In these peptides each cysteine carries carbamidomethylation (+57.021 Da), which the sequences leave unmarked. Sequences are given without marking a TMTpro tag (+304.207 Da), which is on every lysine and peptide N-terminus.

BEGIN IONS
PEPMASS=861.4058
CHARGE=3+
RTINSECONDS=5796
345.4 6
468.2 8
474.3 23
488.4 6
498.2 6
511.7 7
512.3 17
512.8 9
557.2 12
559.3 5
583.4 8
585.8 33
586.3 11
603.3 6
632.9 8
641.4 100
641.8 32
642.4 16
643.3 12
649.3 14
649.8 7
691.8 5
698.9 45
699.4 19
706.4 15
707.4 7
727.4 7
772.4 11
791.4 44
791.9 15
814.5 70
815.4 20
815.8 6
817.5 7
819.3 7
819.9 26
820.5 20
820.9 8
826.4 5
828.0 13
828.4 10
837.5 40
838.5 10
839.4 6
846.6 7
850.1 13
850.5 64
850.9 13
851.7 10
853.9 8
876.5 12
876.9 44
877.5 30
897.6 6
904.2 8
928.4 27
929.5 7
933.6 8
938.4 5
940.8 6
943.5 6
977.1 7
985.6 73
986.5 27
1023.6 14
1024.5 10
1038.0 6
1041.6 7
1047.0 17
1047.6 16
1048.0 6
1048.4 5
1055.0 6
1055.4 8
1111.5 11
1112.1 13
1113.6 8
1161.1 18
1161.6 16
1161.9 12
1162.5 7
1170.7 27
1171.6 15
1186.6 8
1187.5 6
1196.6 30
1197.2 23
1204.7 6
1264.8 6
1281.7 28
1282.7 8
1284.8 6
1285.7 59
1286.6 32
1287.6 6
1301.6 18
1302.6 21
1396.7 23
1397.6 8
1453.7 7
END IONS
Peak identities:
  345.4 y3
  474.3 y4
  557.2 y10²⁺
  586.3 y5-NH3
  603.3 y5
  641.4 y12²⁺
  698.9 y13²⁺
  706.4 b3
  707.4 b3 13C
  772.4 y14²⁺
  814.5 y7
  815.4 y7 13C
  828.0 b11²⁺
  928.4 y8
  929.5 y8 13C
  933.6 b13²⁺
  985.6 y9
  986.5 y9 13C
  1055.4 b15²⁺
  1113.6 y10
  1186.6 b6
  1187.5 b6 13C
  1204.7 b18²⁺
  1281.7 y12
  1282.7 y12 13C
  1301.6 b7
  1396.7 y13
  1397.6 y13 13C
Likeliest peptide: CIQM[Oxidation]WFDPAQGNPNEEVAR
How sure: good, 90%
Mass error: -2.3 ppm | Protein match: Folate receptor alpha (FOLR1, F7BP60) | Protein's organism: Macaca mulatta | Precursor neutral mass: 2581.196 Da

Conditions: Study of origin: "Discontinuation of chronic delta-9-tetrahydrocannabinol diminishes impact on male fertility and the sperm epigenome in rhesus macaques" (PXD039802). The sample under study is from Macaca mulatta. The sample: run type: fraction series; material: seminal fluid; mixed conditions: pre-THC, moderate THC, heavy THC and post-discontinuation samples plus pooled reference. Digestion: trypsin. Spectra from Orbitrap Fusion. Fragment m/z values are accurate only to about 0.5.